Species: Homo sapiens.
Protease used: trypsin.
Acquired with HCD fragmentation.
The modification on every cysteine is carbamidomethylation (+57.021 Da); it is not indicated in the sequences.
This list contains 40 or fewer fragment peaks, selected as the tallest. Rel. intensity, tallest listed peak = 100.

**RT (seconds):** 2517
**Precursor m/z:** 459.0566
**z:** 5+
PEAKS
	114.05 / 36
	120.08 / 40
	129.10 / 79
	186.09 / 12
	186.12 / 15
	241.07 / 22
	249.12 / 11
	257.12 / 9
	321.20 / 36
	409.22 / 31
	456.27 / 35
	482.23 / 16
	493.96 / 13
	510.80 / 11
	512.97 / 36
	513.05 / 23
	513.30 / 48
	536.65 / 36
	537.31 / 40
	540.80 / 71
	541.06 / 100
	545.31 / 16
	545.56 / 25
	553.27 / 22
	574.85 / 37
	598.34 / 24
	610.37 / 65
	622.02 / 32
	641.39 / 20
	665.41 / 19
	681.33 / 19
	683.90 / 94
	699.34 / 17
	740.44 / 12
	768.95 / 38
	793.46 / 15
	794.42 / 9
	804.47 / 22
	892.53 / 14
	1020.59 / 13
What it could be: {"(ac)-AEGKAGGAAGLFAKQVQKKFSR": "firm"}
Organism: Homo sapiens | Observed mass: 2290.247 Da | Residues the ladder does not order: E2-K4, G6-A8, F20-R22
Interpreted peaks:
- y11^2, 683.90
- y10^2, 610.37
- y13^3 isotope, 513.30
- y4, 537.31
- imm(F), 120.08
- y13^2, 768.95
- y9^2, 574.85
- y14^3, 536.65
- b1, 114.05
- y13^3, 512.97
- y11^3, 456.27
- y18^3, 622.02
- y3, 409.22
- y17^3, 598.34
- y14^2, 804.47
- y5, 665.41
- int. GK, 186.12
- y6, 793.46
- y7, 892.53
- y12^3, 493.96
- y8, 1020.59
- int. AGG, 186.09
- y12^2, 740.44
- y8^2, 510.80
- int. AGGA, 257.12